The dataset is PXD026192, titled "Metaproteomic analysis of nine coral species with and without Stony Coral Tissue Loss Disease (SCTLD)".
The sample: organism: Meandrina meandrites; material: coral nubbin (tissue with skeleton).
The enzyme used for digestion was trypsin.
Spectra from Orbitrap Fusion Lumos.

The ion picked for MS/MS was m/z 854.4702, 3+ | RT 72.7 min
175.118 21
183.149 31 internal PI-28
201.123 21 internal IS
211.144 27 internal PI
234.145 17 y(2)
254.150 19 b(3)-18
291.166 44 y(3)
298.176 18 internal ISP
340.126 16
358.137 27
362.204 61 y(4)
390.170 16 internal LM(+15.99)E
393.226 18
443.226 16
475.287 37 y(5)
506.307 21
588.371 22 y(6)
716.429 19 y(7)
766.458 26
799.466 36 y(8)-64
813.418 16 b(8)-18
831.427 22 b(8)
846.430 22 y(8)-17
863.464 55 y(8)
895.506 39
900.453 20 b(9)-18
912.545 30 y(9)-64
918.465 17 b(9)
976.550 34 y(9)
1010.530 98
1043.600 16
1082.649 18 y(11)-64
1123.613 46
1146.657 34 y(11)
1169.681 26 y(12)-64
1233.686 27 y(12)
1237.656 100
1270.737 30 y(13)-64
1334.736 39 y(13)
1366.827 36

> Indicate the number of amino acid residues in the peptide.
Number of residues: 25.

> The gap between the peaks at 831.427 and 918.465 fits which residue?
Observed 87.038, residue mass 87.032, matched to serine (S).

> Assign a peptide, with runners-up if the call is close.
GTLM(+15.99)ELGISPIVTSGLIM(+15.99)QLLAGSK, 99%

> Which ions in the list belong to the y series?
y2, y3, y4, y5, y6, y7, y8, y9, y11, y12 and y13.

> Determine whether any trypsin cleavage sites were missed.
No missed cleavages.

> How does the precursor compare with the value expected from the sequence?
We calculate m/z 854.4691, so the error is +1.2 ppm.